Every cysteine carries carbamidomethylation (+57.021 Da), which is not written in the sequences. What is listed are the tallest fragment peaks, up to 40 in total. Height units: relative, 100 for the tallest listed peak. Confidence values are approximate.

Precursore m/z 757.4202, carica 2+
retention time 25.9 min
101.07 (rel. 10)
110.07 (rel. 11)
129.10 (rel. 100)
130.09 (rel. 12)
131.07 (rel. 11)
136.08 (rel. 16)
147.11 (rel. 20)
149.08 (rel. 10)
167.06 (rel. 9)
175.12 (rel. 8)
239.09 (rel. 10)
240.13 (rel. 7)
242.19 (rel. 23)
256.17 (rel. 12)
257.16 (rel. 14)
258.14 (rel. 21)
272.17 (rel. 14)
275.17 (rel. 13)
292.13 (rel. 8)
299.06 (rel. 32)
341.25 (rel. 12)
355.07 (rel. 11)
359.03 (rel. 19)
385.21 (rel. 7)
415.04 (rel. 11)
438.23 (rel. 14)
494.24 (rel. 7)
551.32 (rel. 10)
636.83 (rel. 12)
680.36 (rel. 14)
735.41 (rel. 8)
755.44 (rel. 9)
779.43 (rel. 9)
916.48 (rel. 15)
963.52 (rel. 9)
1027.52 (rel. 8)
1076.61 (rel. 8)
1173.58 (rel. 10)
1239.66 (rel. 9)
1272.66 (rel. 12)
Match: LKVEQHVELYQK (0.99)
Modified residues: none
Calculated mass: 1512.8300 Da
Precursor error: -2.8 ppm
Explained intensity: 71%
Bonds covered: 9 of 11
Source protein: Transforming growth factor beta-1 proprotein (TGFB1, P01137)
Location: 162-173
Species: Homo sapiens
Precursor neutral mass: 1512.826 Da
Order not fixed by the main ion series: L1-K2, E4-Q5
Peak assignments: [(147.11, "y1"), (275.17, "y2"), (438.23, "y3"), (551.32, "y4"), (680.36, "y5"), (779.43, "y6"), (916.48, "y7"), (1173.58, "y9"), (1272.66, "y10"), (636.83, "y10 2+"), (242.19, "b2"), (341.25, "b3"), (735.41, "b6"), (963.52, "b8"), (1076.61, "b9"), (1239.66, "b10"), (129.10, "y1-H2O"), (130.09, "y1-NH3"), (257.16, "y2-H2O"), (258.14, "y2-NH3"), (1027.52, "y8-NH3"), (292.13, "int(YQ)"), (494.24, "int(VEQH)"), (101.07, "immonium Q"), (110.07, "immonium H"), (136.08, "immonium Y")]

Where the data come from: Sample species: Homo sapiens. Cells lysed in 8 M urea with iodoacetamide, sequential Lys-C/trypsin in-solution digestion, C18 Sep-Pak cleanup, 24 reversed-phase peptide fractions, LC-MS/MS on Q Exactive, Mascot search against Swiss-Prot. Fragmentation method: HCD.